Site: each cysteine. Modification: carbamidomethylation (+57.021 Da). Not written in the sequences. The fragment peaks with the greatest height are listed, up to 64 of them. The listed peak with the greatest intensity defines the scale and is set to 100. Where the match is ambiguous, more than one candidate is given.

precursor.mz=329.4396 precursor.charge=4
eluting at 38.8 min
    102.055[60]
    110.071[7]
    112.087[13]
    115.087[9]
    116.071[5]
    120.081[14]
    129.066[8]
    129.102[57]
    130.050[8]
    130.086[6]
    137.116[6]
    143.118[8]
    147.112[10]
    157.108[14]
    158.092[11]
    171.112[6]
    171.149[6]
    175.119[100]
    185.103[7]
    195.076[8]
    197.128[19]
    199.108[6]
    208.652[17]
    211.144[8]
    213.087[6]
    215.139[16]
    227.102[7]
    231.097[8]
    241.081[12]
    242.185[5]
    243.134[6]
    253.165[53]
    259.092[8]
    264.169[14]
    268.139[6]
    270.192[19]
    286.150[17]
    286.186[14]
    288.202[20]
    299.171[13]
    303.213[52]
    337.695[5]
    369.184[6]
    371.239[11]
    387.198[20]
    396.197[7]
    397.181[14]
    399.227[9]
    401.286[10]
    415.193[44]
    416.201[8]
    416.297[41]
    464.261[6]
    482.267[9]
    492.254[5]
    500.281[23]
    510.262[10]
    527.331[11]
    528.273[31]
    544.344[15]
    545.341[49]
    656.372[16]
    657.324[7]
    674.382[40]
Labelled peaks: y1 +R = 175.119, y2 +K = 303.213, y3 +L = 416.297, y3 2+ = 208.652, y4 +E = 545.341, y5 +E = 674.382, y5 2+ = 337.695, b2 +LR = 270.192, b4 +EE = 528.273, y1-H2O = 157.108, y1-NH3 = 158.092, y2-NH3 = 286.186, y4-H2O = 527.331, y4-H2O 2+ = 264.169, y5-H2O = 656.372, b2-NH3 = 253.165, b4-H2O = 510.262, a3 = 371.239, a4 = 500.281, EI-CO internal = 215.139, EE-CO internal = 231.097, EE-H2O internal = 241.081, LK internal = 242.185, EI internal = 243.134, EE internal = 259.092, RE-H2O internal = 268.139, RE internal = 286.150, REE-H2O internal = 397.181, REE internal = 415.193, Imm-E = 102.055, Imm-R-NH3 = 112.087
Likeliest peptide: LREEIEELKR
Probability: 99%
Modifications: none | Monoisotopic mass: 1313.7303 Da | Error: -0.8 ppm | Matched intensity: 68% | Bonds covered: 7 of 9 | Protein: General vesicular transport factor p115 (USO1, O60763) | Species: Homo sapiens | Observed mass: 1313.729 Da | Residues whose order the peaks leave open: L1-R2

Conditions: The sample was taken from Homo sapiens. Sample conditions: material: breast tumour tissue (FFPE) spiked with super-SILAC mix. Peptides were generated by digestion with trypsin. The spectra were recorded with HCD fragmentation.